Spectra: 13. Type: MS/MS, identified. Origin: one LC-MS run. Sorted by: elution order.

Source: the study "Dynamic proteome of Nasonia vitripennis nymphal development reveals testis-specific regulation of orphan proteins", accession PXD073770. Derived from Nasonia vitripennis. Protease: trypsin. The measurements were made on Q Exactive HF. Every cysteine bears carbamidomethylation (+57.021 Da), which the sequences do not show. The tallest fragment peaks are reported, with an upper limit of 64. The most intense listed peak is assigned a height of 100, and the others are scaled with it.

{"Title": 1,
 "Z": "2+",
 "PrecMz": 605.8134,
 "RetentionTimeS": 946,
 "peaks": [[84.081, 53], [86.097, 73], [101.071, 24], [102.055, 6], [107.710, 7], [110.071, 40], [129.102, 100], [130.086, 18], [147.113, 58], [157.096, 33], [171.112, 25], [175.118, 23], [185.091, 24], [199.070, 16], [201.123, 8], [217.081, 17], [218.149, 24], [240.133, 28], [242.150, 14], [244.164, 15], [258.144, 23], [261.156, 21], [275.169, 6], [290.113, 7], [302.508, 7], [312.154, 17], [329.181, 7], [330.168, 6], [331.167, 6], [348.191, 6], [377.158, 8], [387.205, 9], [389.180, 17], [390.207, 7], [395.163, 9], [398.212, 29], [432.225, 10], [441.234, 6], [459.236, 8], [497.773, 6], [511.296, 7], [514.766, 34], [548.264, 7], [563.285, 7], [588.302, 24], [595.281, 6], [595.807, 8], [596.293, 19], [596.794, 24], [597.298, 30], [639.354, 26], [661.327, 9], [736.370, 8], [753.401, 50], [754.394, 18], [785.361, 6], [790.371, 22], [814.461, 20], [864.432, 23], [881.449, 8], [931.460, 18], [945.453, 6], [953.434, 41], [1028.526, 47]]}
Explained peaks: 129.102 y1-H2O | 86.097 immonium L/I | 147.113 y1 | 84.081 immonium K-NH3 | 753.401 y7 | 110.071 immonium H | 597.298 p-NH3++ | 398.212 y3 | 639.354 y6 | 101.071 immonium Q | 864.432 y8-NH3 | 261.156 y2 | 130.086 y1-NH3 | 217.081 b2 | 312.154 b3-H2O | 199.070 b2-H2O | 242.150 internal-GAL | 881.449 y8 | 736.370 y7-NH3 | 511.296 y4 | 329.181 internal-SLQ | 497.773 y9++ | 441.234 y8++ | 102.055 a1 | 330.168 b3
Interpretation: ESLQNGALHNK (firm, 99%)
Mods: none
Mass error: +1.7 ppm
Backbone bonds with an ion: 8 of 10
Taxon: Nasonia vitripennis

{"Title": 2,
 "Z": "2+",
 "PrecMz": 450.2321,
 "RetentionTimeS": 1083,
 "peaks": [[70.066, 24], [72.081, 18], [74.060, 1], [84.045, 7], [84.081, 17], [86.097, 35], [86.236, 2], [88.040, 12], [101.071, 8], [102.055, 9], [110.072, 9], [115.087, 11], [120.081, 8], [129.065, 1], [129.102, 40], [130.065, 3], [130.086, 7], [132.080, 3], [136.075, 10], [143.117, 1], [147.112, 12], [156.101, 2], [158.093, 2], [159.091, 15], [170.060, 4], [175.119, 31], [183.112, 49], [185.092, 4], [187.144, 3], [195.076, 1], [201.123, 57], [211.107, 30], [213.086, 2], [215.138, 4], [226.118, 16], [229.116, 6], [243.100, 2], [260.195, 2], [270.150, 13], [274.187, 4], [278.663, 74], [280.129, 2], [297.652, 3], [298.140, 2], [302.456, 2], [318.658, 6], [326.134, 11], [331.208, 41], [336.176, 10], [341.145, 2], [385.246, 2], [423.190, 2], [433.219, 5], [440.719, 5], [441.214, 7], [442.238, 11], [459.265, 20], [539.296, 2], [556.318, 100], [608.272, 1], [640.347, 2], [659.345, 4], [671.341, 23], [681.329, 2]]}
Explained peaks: 556.318 y5 | 278.663 y5++ | 201.123 a2 | 331.208 y3 | 175.119 y1 | 211.107 b2-H2O | 70.066 immonium P | 671.341 y6 | 459.265 y4 | 72.081 immonium V | 226.118 internal-PQ | 270.150 y5-NH3++ | 88.040 immonium D | 326.134 b3-H2O | 442.238 y4-NH3 | 336.176 y6++ | 102.055 a1 | 101.071 immonium Q | 84.045 immonium E-H2O | 229.116 b2 | 185.092 internal-DP-CO | 274.187 y2 | 213.086 internal-DP | 539.296 y5-NH3 | 158.093 y1-NH3 | 341.145 internal-DPQ | 423.190 b4-H2O
Interpretation: EVDPQGVR (firm, 99%)
Mods: none
Mass error: -1.3 ppm
Backbone bonds with an ion: 6 of 7

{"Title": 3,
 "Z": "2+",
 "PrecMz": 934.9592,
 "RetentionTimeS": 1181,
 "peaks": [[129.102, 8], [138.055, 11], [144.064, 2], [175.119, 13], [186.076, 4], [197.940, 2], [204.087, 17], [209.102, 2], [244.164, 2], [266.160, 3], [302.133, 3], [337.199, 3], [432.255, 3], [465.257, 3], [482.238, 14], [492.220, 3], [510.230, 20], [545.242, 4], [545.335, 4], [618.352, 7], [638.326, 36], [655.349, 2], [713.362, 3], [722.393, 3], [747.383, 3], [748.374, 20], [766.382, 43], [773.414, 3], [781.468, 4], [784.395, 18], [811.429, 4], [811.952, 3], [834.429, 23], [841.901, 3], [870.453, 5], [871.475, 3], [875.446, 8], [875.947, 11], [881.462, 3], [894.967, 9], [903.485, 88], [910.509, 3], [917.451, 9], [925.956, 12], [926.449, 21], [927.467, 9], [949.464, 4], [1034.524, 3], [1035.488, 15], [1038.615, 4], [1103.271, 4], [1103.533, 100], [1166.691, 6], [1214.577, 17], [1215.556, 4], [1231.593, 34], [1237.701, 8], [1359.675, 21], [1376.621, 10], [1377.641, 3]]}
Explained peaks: 1103.533 y11 | 766.382 b7 | 638.326 b6 | 1231.593 y12 | 834.429 y8 | 1359.675 y13 | 926.449 p-NH3++ | 510.230 b5 | 748.374 b7-H2O | 784.395 y15++ | 1214.577 y12-NH3 | 1035.488 b10 | 482.238 a5 | 175.119 y1 | 925.956 p-H2O++ | 618.352 y6 | 949.464 y9 | 266.160 internal-HK | 841.901 y16++ | 465.257 internal-AHKQ | 492.220 b5-H2O | 337.199 internal-AHK | 302.133 b3 | 209.102 internal-AH
Interpretation: SVDAHKQPGDSEGSSVLR (firm, 99%)
Mods: none
Mass error: +0.8 ppm
Backbone bonds with an ion: 9 of 17

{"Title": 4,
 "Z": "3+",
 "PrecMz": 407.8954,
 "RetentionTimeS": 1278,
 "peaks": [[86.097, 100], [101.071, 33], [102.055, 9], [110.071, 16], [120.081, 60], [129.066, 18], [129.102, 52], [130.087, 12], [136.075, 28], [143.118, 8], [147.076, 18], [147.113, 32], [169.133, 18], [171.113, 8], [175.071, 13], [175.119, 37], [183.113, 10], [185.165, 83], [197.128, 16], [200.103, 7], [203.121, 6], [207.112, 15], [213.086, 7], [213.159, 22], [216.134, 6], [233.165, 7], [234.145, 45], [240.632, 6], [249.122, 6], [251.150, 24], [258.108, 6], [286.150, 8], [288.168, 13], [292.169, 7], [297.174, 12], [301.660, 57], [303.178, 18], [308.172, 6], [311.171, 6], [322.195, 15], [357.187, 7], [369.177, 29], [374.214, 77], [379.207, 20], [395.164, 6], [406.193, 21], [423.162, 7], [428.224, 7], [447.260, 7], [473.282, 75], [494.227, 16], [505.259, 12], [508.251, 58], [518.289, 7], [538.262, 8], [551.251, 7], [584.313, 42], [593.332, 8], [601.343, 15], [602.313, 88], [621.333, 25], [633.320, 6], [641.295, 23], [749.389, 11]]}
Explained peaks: 86.097 immonium L/I | 374.214 y3 | 473.282 y4 | 508.251 b4 | 584.313 y5-NH3 | 175.119 y1 | 101.071 immonium Q | 621.333 b5 | 251.150 b2 | 379.207 b3 | 303.178 y2 | 110.071 immonium H | 601.343 y5 | 749.389 b6 | 102.055 immonium E | 286.150 y2-NH3 | 357.187 y3-NH3 | 395.164 internal-HQE | 311.171 b5++
Interpretation: LHQELQVAQR (firm, 99%)
Mods: none
Mass error: +1.5 ppm
Backbone bonds with an ion: 8 of 9
Taxon: Nasonia vitripennis

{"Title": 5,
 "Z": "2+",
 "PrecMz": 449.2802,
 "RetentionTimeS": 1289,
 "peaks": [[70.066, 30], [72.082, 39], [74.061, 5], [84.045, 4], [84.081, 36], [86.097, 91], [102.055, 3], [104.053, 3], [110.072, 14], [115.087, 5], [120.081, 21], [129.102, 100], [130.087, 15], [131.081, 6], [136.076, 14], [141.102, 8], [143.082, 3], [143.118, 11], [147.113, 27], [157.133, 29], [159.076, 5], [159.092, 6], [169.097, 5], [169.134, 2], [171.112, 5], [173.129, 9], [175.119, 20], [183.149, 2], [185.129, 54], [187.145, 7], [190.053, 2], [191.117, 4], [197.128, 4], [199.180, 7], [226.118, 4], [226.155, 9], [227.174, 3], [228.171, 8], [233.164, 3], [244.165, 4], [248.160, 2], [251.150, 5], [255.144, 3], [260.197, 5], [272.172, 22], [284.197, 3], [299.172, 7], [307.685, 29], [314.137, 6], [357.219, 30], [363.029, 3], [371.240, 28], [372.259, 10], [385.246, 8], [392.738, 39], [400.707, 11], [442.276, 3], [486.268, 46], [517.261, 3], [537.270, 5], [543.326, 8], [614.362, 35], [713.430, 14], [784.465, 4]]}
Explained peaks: 86.097 immonium L/I | 185.129 b2 | 486.268 y4 | 72.082 immonium V | 392.738 y7++ | 84.081 immonium K-NH3 | 614.362 y5 | 70.066 immonium P | 357.219 y6++ | 157.133 a2 | 307.685 y5++ | 371.240 y3 | 272.172 y2 | 175.119 y1 | 713.430 y6 | 143.118 internal-AV-CO | 228.171 internal-VK | 299.172 y5-NH3++ | 171.112 internal-AV | 197.128 internal-VP | 784.465 y7 | 284.197 b3 | 255.144 y2-NH3 | 169.134 internal-VP-CO
Interpretation: IAVKDVPR (firm, 99%)
Mods: none
Mass error: +1.7 ppm
Backbone bonds with an ion: 7 of 7
Taxon: Nasonia vitripennis

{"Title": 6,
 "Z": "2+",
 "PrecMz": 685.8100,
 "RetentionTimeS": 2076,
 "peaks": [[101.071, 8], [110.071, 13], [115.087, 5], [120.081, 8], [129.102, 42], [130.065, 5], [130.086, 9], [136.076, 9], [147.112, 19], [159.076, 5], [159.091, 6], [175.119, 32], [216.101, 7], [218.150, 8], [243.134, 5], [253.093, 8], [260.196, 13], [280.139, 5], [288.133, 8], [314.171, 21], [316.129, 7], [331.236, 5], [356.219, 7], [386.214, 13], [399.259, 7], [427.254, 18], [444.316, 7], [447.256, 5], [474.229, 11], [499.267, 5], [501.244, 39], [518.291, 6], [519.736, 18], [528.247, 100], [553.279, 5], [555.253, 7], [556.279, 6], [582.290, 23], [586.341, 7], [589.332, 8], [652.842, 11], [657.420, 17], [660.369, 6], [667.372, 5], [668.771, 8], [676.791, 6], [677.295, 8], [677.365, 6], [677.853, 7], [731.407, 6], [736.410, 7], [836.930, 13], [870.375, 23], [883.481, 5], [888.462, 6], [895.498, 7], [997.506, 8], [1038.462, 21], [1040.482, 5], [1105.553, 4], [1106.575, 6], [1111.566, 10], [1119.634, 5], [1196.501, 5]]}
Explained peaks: 528.247 y8++ | 501.244 y3 | 175.119 y1 | 870.375 b7 | 1038.462 y8-NH3 | 519.736 y8-NH3++ | 136.076 immonium Y | 677.295 p-NH3++ | 288.133 a2 | 316.129 b2 | 555.253 internal-PGRED | 159.091 immonium W | 1196.501 b9
Interpretation: WEPGREDYYR (good, 90%)
Mods: none
Mass error: +0.2 ppm
Backbone bonds with an ion: 3 of 9
Taxon: Nasonia vitripennis

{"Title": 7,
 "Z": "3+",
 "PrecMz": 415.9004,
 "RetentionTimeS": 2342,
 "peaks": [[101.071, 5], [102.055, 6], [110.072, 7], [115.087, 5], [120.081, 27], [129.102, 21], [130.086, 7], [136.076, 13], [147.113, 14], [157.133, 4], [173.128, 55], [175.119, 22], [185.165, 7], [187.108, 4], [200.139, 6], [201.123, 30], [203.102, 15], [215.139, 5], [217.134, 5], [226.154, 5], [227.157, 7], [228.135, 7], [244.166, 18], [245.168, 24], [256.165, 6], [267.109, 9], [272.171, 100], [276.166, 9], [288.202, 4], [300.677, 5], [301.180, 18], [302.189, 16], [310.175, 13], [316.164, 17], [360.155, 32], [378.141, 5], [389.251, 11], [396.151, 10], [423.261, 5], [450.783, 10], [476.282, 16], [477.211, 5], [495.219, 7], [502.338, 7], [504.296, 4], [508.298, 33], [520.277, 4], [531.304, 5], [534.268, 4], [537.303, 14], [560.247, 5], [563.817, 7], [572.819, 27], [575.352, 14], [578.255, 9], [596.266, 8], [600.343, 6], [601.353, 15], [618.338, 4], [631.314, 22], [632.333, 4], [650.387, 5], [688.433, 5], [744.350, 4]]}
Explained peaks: 508.298 y8++ | 572.819 y9++ | 175.119 y1 | 203.102 a2 | 389.251 y3 | 450.783 y7++ | 276.166 y2 | 502.338 y4 | 563.817 y9-H2O++ | 102.055 immonium E | 744.350 b6
Interpretation: TEDRIELITR (good, 90%)
Mods: none
Mass error: +5.5 ppm
Backbone bonds with an ion: 7 of 9
Taxon: Nasonia vitripennis
Probably mixed in: EHEVTINLYK (3+, m/z 415.89): 147.113 y1 | 267.109 b2 | 310.175 y2 | 396.151 b3 | 423.261 y3 | 495.219 b4 | 537.303 y4 | 596.266 b5 | 650.387 y5

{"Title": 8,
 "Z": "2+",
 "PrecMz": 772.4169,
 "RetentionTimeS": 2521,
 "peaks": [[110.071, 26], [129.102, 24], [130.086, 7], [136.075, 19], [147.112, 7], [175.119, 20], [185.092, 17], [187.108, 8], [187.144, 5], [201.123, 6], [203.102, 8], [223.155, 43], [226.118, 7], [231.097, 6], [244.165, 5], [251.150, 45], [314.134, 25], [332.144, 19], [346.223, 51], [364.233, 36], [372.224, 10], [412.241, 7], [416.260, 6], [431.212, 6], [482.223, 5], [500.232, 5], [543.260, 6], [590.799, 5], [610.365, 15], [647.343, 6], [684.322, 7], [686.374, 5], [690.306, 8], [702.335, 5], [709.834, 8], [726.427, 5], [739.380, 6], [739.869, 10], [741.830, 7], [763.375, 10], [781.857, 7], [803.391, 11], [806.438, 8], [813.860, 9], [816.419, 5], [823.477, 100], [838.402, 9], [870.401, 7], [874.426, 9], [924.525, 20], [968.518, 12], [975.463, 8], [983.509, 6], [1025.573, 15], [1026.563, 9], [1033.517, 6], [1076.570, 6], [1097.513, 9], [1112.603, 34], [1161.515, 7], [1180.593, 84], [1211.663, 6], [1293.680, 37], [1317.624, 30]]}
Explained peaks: 823.477 y8 | 1112.603 y11 | 314.134 b3-H2O | 175.119 y1 | 924.525 y9 | 332.144 b3 | 185.092 b2-H2O | 1025.573 y10 | 203.102 b2 | 412.241 y8++ | 431.212 b4 | 1211.663 y12 | 416.260 y4 | 726.427 y7 | 702.335 b7-H2O | 500.232 b5-H2O
Interpretation: TTEVSTTPPVNGIAR picked at isotope +1 (good, 90%)
Mods: none
Backbone bonds with an ion: 9 of 14

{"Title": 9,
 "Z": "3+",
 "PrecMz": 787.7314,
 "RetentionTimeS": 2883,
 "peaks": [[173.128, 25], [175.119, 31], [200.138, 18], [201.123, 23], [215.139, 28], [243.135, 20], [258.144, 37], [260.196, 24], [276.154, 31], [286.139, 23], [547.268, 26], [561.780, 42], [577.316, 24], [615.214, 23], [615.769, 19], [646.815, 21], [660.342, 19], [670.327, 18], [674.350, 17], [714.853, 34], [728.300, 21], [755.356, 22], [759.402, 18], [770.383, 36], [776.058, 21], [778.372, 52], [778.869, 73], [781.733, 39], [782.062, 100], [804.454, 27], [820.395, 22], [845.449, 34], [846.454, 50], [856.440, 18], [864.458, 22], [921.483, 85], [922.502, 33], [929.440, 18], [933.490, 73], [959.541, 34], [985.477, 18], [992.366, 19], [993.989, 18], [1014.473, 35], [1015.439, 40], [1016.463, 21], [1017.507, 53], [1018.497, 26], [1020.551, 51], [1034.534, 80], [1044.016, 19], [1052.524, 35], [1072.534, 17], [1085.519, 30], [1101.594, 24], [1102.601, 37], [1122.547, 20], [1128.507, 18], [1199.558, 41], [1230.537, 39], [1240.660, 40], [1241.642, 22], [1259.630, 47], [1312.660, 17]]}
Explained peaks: 782.062 p-NH3+++ | 921.483 y16-H2O++ | 1034.534 y9 | 933.490 y8 | 1017.507 y9-NH3 | 1259.630 y11-NH3 | 1199.558 b11 | 781.733 p-H2O+++ | 258.144 b3 | 1052.524 y18++ | 1014.473 b9 | 714.853 b13++ | 276.154 y2 | 1085.519 b10 | 215.139 internal-IT | 804.454 y7 | 173.128 internal-TV-CO | 577.316 y5 | 201.123 internal-TV | 286.139 internal-GID | 243.135 internal-EI | 1044.016 y18-NH3++ | 985.477 b18-NH3++ | 993.989 b18++ | 674.350 y12++
Interpretation: SGIDEIRNEANKTENITTVEK (firm, 99%)
Mods: none
Mass error: -4.1 ppm
Backbone bonds with an ion: 10 of 20

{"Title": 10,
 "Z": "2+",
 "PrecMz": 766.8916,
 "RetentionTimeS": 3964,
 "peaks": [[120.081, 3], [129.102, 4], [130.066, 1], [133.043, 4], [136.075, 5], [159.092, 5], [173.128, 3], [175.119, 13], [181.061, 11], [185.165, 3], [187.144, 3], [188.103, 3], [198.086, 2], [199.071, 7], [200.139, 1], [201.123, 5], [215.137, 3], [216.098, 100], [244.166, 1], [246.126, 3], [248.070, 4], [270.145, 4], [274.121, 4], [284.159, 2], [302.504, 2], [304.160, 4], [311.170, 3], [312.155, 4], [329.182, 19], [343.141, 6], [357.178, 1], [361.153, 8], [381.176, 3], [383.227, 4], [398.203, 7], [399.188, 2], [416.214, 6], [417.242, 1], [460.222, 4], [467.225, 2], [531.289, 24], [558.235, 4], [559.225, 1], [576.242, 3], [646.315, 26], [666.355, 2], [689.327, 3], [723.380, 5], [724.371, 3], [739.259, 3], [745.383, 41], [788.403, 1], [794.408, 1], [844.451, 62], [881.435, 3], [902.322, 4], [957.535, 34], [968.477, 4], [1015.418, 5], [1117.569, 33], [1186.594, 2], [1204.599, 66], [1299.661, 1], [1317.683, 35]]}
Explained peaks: 216.098 b2 | 1204.599 y10 | 844.451 y7 | 745.383 y6 | 1317.683 y11 | 957.535 y8 | 1117.569 y9 | 646.315 y5 | 531.289 y4 | 329.182 b3 | 175.119 y1 | 361.153 internal-LSC | 199.071 b2-NH3 | 398.203 b4-H2O | 416.214 b4 | 343.141 internal-LSC-H2O | 723.380 y12++ | 201.123 internal-LS | 248.070 internal-SC | 304.160 y2 | 312.155 b3-NH3 | 558.235 b5-H2O | 274.121 internal-CI | 460.222 internal-SCIV | 133.043 immonium C(cam) | 689.327 b6 | 311.170 b3-H2O | 576.242 b5 | 246.126 internal-CI-CO | 188.103 a2 | 173.128 internal-LS-CO | 198.086 b2-H2O | 399.188 b4-NH3 | 1186.594 y10-H2O | 1299.661 y11-H2O | 357.178 internal-NIE | 788.403 b7 | 417.242 y3
Interpretation: SQLSCIVVDNIER (firm, 99%)
Mods: only the fixed ones
Mass error: +1.4 ppm
Backbone bonds with an ion: 12 of 12

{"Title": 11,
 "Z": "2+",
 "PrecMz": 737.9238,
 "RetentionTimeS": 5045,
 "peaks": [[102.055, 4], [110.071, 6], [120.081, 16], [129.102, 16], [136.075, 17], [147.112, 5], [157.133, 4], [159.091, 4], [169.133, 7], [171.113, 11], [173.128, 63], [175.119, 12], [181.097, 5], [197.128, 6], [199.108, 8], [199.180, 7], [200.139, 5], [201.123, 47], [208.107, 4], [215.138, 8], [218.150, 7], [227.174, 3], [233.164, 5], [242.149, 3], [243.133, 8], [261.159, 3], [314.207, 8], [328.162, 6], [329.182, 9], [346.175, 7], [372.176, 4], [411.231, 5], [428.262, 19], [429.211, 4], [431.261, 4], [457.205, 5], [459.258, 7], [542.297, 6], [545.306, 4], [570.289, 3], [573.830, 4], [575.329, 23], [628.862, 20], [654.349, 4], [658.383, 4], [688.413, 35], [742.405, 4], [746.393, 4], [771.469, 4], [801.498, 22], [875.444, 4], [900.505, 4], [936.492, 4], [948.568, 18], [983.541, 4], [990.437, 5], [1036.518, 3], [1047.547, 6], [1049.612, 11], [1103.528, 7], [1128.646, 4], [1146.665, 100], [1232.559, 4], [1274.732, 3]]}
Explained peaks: 1146.665 y10 | 173.128 a2 | 201.123 b2 | 688.413 y6 | 575.329 y5 | 801.498 y7 | 628.862 y11-H2O++ | 428.262 y4 | 948.568 y8 | 120.081 immonium F | 175.119 y1 | 1049.612 y9 | 171.113 internal-PT-CO | 329.182 b3 | 199.108 internal-PT | 459.258 internal-PTFI | 346.175 internal-PTF | 199.180 internal-II-CO | 233.164 internal-FI-CO | 181.097 internal-PT-H2O | 411.231 y4-NH3 | 1128.646 y10-H2O | 242.149 internal-LQ | 1274.732 y11 | 227.174 internal-II | 261.159 internal-FI
Interpretation: SLQPTFIIFPGVR (firm, 99%)
Mods: none
Mass error: -0.9 ppm
Backbone bonds with an ion: 9 of 12
Taxon: Nasonia vitripennis

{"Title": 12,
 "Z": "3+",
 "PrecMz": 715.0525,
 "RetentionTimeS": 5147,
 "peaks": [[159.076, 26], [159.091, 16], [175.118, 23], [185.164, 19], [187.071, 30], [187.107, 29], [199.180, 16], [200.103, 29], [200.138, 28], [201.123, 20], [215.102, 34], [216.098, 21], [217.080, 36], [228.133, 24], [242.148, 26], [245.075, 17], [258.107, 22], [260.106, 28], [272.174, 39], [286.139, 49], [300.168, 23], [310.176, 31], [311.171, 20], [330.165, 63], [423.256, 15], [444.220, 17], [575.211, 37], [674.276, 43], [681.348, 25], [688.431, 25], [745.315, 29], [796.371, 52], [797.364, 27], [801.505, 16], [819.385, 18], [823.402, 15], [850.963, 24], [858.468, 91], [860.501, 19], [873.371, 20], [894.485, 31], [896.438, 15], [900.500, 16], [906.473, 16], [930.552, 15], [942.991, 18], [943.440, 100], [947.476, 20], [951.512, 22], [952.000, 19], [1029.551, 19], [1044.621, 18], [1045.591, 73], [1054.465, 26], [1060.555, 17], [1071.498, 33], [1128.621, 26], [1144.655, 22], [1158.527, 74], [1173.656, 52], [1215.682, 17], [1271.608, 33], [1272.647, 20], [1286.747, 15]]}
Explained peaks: 1173.656 y10 | 894.485 y16++ | 242.148 b3 | 850.963 y15++ | 860.501 y7 | 942.991 y17-NH3++ | 1044.621 y9 | 1286.747 y11
Interpretation: AGLNSGDELIEAIKITLEEK (good, 90%)
Mods: none
Mass error: -2.9 ppm
Backbone bonds with an ion: 7 of 19
Taxon: Nasonia vitripennis
Probably mixed in: DAMQEVAQLSQFDEELYK (3+, m/z 715.33): 187.071 b2 | 310.176 y2 | 423.256 y3 | 575.211 b5 | 674.276 b6 | 745.315 b7 | 796.371 y6 | 873.371 b8 | 943.440 y7 | 1071.498 y8 | 1158.527 y9 | 1271.608 y10

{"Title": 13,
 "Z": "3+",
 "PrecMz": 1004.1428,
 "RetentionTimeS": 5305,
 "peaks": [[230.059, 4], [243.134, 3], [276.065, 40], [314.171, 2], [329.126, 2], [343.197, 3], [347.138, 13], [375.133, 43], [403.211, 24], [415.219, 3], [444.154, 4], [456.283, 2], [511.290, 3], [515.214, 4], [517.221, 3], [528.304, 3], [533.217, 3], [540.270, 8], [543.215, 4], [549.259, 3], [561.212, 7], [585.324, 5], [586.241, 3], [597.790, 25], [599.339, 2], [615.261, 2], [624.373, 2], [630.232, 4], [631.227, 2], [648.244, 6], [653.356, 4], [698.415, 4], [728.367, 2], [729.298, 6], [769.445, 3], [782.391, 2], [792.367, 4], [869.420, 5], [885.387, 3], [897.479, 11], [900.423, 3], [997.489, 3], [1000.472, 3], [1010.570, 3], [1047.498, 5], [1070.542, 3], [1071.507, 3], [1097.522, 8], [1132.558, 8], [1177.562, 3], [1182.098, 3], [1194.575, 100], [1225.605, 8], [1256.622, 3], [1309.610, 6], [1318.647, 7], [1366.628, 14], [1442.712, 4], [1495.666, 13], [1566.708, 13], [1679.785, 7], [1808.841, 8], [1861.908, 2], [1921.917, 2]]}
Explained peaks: 1194.575 y10 | 375.133 b3 | 276.065 b2 | 597.790 y10++ | 403.211 y3 | 1366.628 y12 | 347.138 a3 | 1566.708 y14 | 1495.666 y13 | 1808.841 y16 | 1225.605 y23++ | 1132.558 y21++ | 540.270 y4 | 1097.522 y9 | 561.212 b4 | 1679.785 y15 | 1318.647 y24++ | 1309.610 y11 | 648.244 b5 | 729.298 b6-H2O | 869.420 y7 | 1047.498 y19++ | 630.232 b5-H2O | 653.356 y5 | 533.217 a4 | 1071.507 b10-H2O | 1177.562 y10-NH3 | 343.197 internal-GITA | 1000.472 y8 | 1182.098 y22++ | 549.259 y9++ | 243.134 internal-IE | 415.219 internal-TAIE | 782.391 y6 | 1921.917 y17 | 314.171 internal-AIE
Interpretation: CDVWSVGITAIELAEGDPPMSELHPMR (firm, 99%)
Mods: only the fixed ones
Mass error: +1.0 ppm
Backbone bonds with an ion: 21 of 26